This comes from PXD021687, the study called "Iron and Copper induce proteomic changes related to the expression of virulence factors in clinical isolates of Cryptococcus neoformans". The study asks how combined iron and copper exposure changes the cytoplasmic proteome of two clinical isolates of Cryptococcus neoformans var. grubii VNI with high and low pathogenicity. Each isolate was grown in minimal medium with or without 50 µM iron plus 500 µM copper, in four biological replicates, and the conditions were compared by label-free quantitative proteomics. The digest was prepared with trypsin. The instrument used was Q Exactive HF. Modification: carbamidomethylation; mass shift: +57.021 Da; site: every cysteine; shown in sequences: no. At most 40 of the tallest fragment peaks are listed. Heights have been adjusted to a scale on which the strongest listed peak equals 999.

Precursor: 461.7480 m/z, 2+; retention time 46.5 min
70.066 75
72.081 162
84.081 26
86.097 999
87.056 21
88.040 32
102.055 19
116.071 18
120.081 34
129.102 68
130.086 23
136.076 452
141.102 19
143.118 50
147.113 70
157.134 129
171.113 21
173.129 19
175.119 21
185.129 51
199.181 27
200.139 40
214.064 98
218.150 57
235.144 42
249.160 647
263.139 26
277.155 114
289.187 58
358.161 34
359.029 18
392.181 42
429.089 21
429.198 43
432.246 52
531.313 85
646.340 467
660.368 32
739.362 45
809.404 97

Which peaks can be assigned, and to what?
imm V: 72.081
imm K-NH3: 84.081
imm L/I: 86.097
imm D: 88.040
y1-H2O: 129.102
y1-NH3: 130.086
imm Y: 136.076
y1: 147.113
y2-H2O: 200.139
y2: 218.150
a2: 249.160
b2: 277.155
y3: 289.187
DVE[Methyl] internal: 358.161
b3: 392.181
DVE[Methyl]A internal: 429.198
y4: 432.246
y5: 531.313
y6: 646.340
y7: 809.404

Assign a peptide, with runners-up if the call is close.
LYDVE[Methyl]AAK, probability 90%

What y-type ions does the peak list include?
y1, y2, y3, y4, y5, y6 and y7.